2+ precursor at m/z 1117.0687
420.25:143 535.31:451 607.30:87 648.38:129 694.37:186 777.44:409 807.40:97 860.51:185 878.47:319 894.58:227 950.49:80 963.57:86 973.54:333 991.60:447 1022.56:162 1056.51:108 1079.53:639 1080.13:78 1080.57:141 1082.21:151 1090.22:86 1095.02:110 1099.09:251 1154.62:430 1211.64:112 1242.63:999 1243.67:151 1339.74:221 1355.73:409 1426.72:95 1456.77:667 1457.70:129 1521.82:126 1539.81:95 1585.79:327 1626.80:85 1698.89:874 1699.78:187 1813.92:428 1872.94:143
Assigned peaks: b1 at 420.25, b2 at 535.31, y5 at 607.30, b3 at 648.38, y6 at 694.37, b4 at 777.44, y7 at 807.40, b5-H2O at 860.51, b5 at 878.47, y8 at 894.58, a6 at 963.57, b6-H2O at 973.54, b6 at 991.60, y9 at 1022.56, y10 at 1079.53, b7 at 1154.62, b8 at 1211.64, y11 at 1242.63, y11 isotope at 1243.67, b9 at 1339.74, y12 at 1355.73, b10 at 1426.72, y13 at 1456.77, y13 isotope at 1457.70, b11-H2O at 1521.82, b11 at 1539.81, y14 at 1585.79, b12 at 1626.80, y15 at 1698.89, y15 isotope at 1699.78, y16 at 1813.92, b14 at 1872.94
What it could be:
  (tmtpro)-DDLETIYGQSLSFVGER [99%]
Mods: a TMTpro tag on the N-terminus
Mass error: -0.3 ppm
Intensity explained: 90%
Bonds covered: 13 of 16
Protein match: Uncharacterized protein (KY5_2339, A0A291Q798)
Position in protein: 6-22
Taxon: Streptomyces formicae

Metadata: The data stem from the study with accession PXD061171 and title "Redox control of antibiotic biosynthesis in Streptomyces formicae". Biological source: Streptomyces formicae. Sample details: material: whole-cell biomass; medium: SFM agar; time: 5 days growth. Cleaved with trypsin. The spectra come from Orbitrap Eclipse, and fragmentation was by CID. Fragment tolerance: 0.5 m/z.